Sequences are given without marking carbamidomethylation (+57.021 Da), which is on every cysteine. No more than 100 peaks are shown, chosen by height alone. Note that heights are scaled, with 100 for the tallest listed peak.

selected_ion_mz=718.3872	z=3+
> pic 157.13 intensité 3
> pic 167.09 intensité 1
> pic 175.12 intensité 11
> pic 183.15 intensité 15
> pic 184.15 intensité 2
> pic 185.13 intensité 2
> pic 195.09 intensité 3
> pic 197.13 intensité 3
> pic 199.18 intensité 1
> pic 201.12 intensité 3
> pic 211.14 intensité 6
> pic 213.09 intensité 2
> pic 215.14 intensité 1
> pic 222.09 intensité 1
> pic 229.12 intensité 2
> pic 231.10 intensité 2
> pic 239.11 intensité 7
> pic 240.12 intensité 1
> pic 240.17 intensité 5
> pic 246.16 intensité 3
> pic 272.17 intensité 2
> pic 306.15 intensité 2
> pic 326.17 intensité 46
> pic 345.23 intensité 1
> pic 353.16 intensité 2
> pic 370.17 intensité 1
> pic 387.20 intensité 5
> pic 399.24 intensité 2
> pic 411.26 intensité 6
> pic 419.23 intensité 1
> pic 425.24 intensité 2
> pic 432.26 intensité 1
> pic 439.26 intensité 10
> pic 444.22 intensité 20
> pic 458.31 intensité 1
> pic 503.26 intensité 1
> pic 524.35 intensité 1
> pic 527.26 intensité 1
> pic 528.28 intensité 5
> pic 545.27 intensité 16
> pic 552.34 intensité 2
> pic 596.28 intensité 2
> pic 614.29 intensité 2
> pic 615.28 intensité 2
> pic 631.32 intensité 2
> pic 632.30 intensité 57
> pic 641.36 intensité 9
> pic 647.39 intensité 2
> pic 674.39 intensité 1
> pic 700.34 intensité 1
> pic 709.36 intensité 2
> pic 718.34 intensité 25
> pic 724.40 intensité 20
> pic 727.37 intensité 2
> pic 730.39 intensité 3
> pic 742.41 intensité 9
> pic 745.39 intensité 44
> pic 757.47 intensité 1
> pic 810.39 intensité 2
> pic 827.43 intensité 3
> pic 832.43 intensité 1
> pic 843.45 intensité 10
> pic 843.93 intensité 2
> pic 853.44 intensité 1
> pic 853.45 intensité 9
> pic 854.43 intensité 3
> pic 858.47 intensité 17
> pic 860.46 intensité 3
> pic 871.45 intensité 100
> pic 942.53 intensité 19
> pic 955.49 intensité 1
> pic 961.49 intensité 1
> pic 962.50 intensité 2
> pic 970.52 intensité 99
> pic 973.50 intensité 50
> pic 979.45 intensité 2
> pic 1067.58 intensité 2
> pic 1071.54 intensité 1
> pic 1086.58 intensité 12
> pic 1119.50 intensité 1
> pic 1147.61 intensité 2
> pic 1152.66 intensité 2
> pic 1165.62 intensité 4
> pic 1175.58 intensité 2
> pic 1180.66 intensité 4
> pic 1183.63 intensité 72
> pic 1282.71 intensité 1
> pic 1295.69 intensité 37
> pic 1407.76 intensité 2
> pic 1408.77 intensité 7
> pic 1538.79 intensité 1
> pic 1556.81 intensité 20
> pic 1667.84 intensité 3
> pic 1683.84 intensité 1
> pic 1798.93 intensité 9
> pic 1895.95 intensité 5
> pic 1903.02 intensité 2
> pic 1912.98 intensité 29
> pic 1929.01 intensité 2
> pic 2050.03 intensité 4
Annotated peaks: {"175.12": "y1 +R", "387.20": "y3 +PD", "444.22": "y4 +G", "545.27": "y5 +T", "632.30": "y6 +S", "745.39": "y7 +I", "858.47": "y8 +I", "973.50": "y9 +D", "1086.58": "y10 +I", "1183.63": "y11 +P", "1282.71": "y12 +V", "399.24": "b3 +RIE", "528.28": "b4 +E", "641.36": "b5 +L", "742.41": "b6 +T", "871.45": "b7 +E", "970.52": "b8 +V", "1067.58": "b9 +P", "1180.66": "b10 +I", "1295.69": "b11 +D", "1408.77": "b12 +I", "370.17": "y3-NH3", "527.26": "y5-H2O", "614.29": "y6-H2O", "615.28": "y6-NH3", "727.37": "y7-H2O", "955.49": "y9-H2O", "1165.62": "y11-H2O", "724.40": "b6-H2O", "853.44": "b7-H2O", "854.43": "b7-NH3", "942.53": "a8", "1152.66": "a10", "183.15": "internal PI-CO", "197.13": "internal VP", "201.12": "internal IS", "211.14": "internal PI", "213.09": "internal PD", "215.14": "internal LT", "229.12": "internal EV", "231.10": "internal TE", "326.17": "internal EVP", "425.24": "internal VPID", "439.26": "internal EVPI", "552.34": "internal PIDII", "184.15": "internal PI-CO M+1"}
Assignment: RIEELTEVPIDIISTGPDR 99%
PTMs: none
Molecular formula: C93H157N25O33
Backbone bonds with an ion: 15 of 18
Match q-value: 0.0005
From protein: Adenylosuccinate synthetase (purA, A0A144JD77)
Taxon: Enterobacter cloacae
Residues whose order the peaks leave open: R1-E3, P17-D18

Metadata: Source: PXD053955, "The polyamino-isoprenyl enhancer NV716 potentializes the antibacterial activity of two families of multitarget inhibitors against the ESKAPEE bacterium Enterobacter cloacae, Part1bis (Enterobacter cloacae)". Taxonomy: Enterobacter cloacae. Experimental condition: strain: ATCC 23355; material: cell lysate; extract: streptavidin enrichment of click-labelled proteins. Proteins were cut into peptides with trypsin. The experiment used Q Exactive Plus as its mass spectrometer. Fragments with a clear isotope pattern were recalculated as singly charged ions.